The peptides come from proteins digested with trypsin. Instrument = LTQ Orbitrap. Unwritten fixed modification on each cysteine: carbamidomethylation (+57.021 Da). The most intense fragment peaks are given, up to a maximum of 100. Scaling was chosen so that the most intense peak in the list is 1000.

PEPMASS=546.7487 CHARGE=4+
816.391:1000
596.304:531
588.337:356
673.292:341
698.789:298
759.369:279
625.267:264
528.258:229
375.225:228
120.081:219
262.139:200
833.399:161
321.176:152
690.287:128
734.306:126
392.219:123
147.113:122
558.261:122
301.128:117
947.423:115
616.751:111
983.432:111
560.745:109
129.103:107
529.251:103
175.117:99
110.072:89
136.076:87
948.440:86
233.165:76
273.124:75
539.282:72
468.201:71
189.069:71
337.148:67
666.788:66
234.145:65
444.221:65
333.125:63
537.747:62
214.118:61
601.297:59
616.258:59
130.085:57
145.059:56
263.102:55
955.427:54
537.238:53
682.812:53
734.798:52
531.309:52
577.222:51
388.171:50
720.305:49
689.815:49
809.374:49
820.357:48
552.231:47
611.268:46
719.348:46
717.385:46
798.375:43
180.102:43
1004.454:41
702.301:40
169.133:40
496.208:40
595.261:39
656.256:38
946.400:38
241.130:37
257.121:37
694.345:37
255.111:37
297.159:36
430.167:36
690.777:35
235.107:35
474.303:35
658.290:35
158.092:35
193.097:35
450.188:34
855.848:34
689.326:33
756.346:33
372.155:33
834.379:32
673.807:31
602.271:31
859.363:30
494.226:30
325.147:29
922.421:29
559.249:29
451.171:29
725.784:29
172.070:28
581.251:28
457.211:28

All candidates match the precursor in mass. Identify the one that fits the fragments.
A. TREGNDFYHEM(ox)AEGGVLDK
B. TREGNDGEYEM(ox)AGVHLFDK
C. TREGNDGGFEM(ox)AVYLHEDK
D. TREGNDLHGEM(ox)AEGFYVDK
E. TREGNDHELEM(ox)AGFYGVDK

TREGNDFYHEM(ox)AEGGVLDK, choice A. Totals of matched b and y ions: 19 for A, 8 for B, 7 for C, 7 for D and 7 for E.

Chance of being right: 0.99
Fragment assignments: 588.337 = y6, 673.292 = b6, 698.789 = b11 2+, 625.267 = b10 2+, 375.225 = y3, 120.081 = imm(F), 262.139 = y2, 734.306 = b12 2+, 147.113 = y1, 558.261 = b5, 616.751 = b10-NH3 2+, 983.432 = b8, 560.745 = b9 2+, 129.103 = y1-H2O, 110.072 = imm(H), 136.076 = imm(Y), 337.148 = b6 2+, 444.221 = b4, 214.118 = int. GGV, 616.258 = b10-H2O 2+, 130.085 = y1-NH3, 955.427 = a8, 682.812 = y12 2+, 531.309 = y5, 820.357 = b7, 552.231 = b9-NH3 2+, 717.385 = y7, 241.130 = b2-NH3, 855.848 = b15 2+, 756.346 = y13 2+, 673.807 = y12-H2O 2+, 725.784 = b12-NH3 2+